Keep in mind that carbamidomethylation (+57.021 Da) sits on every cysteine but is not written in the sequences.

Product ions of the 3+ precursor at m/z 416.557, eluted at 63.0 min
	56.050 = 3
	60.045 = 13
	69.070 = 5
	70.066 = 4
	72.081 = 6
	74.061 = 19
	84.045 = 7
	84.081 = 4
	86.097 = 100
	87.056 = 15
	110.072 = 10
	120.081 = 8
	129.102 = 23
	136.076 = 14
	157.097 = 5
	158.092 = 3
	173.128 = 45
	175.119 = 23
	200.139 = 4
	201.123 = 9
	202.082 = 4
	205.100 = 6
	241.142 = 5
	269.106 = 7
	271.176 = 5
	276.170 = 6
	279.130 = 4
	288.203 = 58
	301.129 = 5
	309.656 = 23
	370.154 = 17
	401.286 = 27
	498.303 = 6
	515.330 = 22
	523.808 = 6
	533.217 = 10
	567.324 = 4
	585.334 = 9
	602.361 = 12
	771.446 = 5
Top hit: TMHYISNILR
Conf.: 99%
Bonds covered: 7 of 9
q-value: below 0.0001
Protein: Glycogen debranching enzyme (CNAG_04879, J9VS96)
Protein's organism: Cryptococcus neoformans
Residues the ladder does not order: T1-H3
What each peak is: 60.045 = S immonium | 74.061 = a_1+ | 86.097 = L/I immonium | 87.056 = N immonium | 110.072 = H immonium | 136.076 = Y immonium | 158.092 = y_1-NH3+ | 173.128 = internal-IS-CO | 175.119 = y_1+ | 201.123 = internal-IS | 202.082 = internal-SN | 205.100 = a_2+ | 269.106 = internal-MH | 271.176 = y_2-NH3+ | 288.203 = y_2+ | 301.129 = internal-HY | 370.154 = b_3+ | 401.286 = y_3+ | 498.303 = y_4-NH3+ | 515.330 = y_4+ | 533.217 = b_4+ | 585.334 = y_5-NH3+ | 602.361 = y_5+

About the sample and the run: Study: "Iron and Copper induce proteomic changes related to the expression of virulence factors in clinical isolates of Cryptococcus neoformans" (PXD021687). Sample organism: Cryptococcus neoformans VNI. Protein digestion was performed with trypsin. MS used: Q Exactive HF.